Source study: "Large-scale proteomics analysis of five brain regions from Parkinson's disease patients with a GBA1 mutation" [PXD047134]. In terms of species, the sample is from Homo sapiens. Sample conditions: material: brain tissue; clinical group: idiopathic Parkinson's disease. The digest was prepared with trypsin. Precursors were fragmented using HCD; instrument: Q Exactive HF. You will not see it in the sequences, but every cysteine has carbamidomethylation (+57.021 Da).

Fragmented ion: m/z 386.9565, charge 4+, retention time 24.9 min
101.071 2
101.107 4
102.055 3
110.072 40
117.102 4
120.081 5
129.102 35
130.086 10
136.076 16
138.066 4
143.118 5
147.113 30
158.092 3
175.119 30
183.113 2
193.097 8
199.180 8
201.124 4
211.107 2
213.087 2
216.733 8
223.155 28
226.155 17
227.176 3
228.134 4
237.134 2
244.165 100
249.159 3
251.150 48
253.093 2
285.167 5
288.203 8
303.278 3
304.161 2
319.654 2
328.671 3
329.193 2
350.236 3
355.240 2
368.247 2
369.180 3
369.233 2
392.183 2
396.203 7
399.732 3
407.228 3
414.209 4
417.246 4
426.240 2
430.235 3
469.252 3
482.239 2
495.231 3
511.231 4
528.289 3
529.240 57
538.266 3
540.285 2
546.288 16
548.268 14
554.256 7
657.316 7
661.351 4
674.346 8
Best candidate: RQPSIASQHHDIR
Reliability: 90%
Also possible: n/a
Formula: C64H105N25O20
Calculated mass: 1543.7968 Da
Precursor mass error: +0.1 ppm
Share of listed intensity explained: 15%
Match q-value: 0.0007
Protein's organism: Homo sapiens
Precursor neutral mass: 1543.797 Da
Residues the ladder does not order: R1-Q2, P3-S4, A6-H9, H10-D11
Identified fragments: imm. Q (101.071) | imm. H (110.072) | y1-NH3 (158.092) | y1 (175.119) | b2 (285.167) | y2 (288.203) | b4 (469.252) | y8 2+ (482.239) | y4 (540.285)